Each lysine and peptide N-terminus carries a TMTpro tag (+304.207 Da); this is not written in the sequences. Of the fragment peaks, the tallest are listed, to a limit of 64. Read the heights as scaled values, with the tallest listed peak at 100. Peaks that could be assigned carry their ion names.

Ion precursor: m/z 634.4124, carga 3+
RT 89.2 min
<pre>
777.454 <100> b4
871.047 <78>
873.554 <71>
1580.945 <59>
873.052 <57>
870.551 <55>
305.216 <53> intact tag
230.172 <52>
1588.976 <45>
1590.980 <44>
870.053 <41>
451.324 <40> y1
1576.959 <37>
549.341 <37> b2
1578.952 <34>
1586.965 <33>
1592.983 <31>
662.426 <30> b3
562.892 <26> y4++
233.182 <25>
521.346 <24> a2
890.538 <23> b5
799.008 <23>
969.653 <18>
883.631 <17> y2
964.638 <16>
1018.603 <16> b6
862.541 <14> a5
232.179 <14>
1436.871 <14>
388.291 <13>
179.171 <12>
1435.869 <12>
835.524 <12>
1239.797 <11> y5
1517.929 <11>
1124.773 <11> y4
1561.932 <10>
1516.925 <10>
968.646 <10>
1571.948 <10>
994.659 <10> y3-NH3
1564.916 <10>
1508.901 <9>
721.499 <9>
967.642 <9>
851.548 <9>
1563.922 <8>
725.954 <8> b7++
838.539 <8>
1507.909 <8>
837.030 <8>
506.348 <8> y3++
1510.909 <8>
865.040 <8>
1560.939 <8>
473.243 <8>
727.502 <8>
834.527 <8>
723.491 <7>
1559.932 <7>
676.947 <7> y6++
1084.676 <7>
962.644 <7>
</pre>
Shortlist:
- PFLDIQKK (very strong, 99%)
Formula: C71[13C]21H152N14[15N]6O21; Intensity explained: 30%; Bonds covered: 6 of 7; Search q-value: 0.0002; Source protein: NADH dehydrogenase [ubiquinone] iron-sulfur protein 5 (Ndufs5, Q99LY9); Species: Mus musculus; Neutral mass: 1900.215 Da

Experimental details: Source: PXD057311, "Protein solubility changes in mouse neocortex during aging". The sample was sourced from Mus musculus. Conditions of this sample: run type: fraction series; material: neocortex; fraction: basic pH fraction 42. Cleaved with trypsin. The instrument in this experiment was Orbitrap Exploris 480; ions were fragmented by HCD.